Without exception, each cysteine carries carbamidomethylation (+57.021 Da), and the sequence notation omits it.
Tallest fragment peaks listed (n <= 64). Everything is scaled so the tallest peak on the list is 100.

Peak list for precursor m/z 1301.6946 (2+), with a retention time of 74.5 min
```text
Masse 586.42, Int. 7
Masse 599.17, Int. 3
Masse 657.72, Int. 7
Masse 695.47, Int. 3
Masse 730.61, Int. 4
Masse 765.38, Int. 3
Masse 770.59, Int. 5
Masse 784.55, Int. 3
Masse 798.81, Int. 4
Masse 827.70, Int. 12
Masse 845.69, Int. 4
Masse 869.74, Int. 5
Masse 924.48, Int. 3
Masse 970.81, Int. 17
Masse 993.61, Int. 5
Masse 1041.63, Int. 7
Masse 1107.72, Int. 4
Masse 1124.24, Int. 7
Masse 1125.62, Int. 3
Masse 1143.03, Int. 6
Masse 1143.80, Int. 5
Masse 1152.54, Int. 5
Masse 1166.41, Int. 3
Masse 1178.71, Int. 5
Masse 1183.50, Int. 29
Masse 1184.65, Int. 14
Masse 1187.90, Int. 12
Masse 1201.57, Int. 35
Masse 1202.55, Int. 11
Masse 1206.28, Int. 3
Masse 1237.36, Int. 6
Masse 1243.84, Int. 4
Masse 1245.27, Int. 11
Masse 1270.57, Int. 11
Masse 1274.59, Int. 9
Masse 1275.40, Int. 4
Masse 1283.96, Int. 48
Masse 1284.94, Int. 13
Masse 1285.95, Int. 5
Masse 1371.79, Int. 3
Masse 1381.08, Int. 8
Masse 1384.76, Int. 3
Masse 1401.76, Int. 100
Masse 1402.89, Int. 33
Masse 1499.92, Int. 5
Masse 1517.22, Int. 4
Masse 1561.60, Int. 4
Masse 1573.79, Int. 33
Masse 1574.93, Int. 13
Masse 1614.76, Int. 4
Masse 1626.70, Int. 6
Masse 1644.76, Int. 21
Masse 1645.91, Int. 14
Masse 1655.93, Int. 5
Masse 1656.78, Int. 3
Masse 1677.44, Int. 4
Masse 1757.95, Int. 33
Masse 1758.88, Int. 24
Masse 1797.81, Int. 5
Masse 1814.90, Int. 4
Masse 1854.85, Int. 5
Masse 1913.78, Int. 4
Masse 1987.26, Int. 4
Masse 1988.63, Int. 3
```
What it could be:
1) EVASKTNDIAGDGTTTATVLAQAIVR: low, 50%
2) EVASKTNDLAGDGTTTATVLAQAIVR: low, 50%
Precursor neutral mass: 2601.375 Da
Matched peaks, assuming the first: 586.42 (y5); 599.17 (b6-NH3); 770.59 (y7); 869.74 (y8); 970.81 (y9); 1041.63 (y10); 1125.62 (y11-NH3); 1183.50 (b12-H2O); 1187.90 (y24 2+); 1201.57 (b12); 1202.55 (b12 iso1); 1237.36 (y25 2+); 1243.84 (y12); 1384.76 (y14-NH3); 1401.76 (y14); 1402.89 (y14 iso1); 1499.92 (y15-NH3); 1561.60 (b16); 1573.79 (y16); 1574.93 (y16 iso1); 1614.76 (b17-H2O); 1644.76 (y17); 1645.91 (y17 iso1); 1757.95 (y18); 1758.88 (y18 iso1); 1814.90 (b19-H2O); 1854.85 (y19-H2O)

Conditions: Sample conditions: material: root nodule bacteroids. Protease for the digest: trypsin. Instrument and fragmentation method: LTQ Orbitrap, CID. MS2 resolution: low (0.5 m/z tolerance).